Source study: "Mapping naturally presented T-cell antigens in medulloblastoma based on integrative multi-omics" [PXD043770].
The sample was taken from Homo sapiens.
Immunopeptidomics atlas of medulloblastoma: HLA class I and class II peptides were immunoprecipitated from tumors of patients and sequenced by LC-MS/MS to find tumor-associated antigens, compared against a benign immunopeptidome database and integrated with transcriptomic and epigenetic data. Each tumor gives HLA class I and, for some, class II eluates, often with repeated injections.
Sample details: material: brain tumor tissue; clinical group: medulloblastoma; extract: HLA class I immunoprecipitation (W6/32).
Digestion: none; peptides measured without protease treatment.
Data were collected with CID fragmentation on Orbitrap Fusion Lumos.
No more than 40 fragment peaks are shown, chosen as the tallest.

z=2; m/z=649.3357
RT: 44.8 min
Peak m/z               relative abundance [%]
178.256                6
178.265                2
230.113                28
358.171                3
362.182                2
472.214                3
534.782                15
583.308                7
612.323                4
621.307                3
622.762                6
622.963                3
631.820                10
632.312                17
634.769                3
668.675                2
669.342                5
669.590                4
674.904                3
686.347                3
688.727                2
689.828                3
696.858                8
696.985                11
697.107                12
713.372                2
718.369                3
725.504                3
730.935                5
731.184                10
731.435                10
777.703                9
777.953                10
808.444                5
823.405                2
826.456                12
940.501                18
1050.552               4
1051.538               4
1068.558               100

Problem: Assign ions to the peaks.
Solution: y2 at 230.113; y3 at 358.171; b3 at 362.182; y4 at 472.214; b9²⁺ at 534.782; b10²⁺ at 583.308; b5 at 612.323; y6 at 686.347; b6 at 713.372; b7-H2O at 808.444; y7 at 823.405; b7 at 826.456; b8 at 940.501; b9-H2O at 1050.552; b9-NH3 at 1051.538; b9 at 1068.558

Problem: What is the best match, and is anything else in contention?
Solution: [Gln->pyro-Glu]-QHLLHTLNQPN
Confidence in the match: confident
Next best: none